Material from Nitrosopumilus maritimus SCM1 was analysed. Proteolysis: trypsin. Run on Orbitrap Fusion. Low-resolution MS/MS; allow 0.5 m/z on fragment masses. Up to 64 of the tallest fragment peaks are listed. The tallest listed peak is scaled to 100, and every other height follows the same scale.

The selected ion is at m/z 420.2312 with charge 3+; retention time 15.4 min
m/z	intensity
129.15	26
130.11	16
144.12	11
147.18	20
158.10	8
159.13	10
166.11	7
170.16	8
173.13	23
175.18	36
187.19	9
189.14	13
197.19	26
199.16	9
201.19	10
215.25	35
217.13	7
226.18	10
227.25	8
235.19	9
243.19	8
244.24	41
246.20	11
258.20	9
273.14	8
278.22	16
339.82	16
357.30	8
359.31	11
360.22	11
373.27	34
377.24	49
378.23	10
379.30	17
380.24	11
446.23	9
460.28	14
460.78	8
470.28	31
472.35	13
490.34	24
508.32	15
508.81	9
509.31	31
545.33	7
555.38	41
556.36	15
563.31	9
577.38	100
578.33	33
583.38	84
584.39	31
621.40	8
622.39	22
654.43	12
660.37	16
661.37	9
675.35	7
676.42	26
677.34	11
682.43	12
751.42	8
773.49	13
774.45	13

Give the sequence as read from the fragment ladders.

The precursor at m/z 420.2312, charge 3+, has a neutral mass of 1257.672 Da.

For the y series, read from the C-terminus and start from water plus a proton (19.018):
y1 175.18: +156.16 = R
y3 377.24: +202.06 = a gap consistent with A + M, or D + S, or T + T
y4 490.34: +113.10 = L/I
y5 577.38: +87.04 = S
y6 676.42: +99.04 = V
The last y ion falls 582.26 short of MH+, which corresponds to unidentified residues

b series read N-terminus first; origin at a proton (1.007):
b2 258.20: +257.19 = a gap consistent with A + W, or C(+57.02) + P, or E + K/Q, or R + T
b3 373.27: +115.07 = D
b4 470.28: +97.01 = P
b5 583.38: +113.10 = L/I
b6 682.43: +99.05 = V

The steps fix [257.19 Da]DPLVSL[202.06 Da]R, where a mass stands for residues that they leave open. Read L as L or I.

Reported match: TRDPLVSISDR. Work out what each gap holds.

257.19 = TR (calculated 257.149)
202.06 = SD (calculated 202.059)
Whole peptide: calculated 1257.668 Da, measured 1257.672.

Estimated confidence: secure, 99%
Annotation: 175.18 y1; 187.19 b3^2; 189.14 y3^2; 258.20 b2; 273.14 y2-17; 360.22 y3-17; 373.27 b3; 377.24 y3; 378.23 y3 isotope; 470.28 b4; 472.35 y4-18; 490.34 y4; 577.38 y5; 578.33 y5 isotope; 583.38 b5; 584.39 b5 isotope; 676.42 y6; 677.34 y6 isotope; 682.43 b6; 751.42 b7-18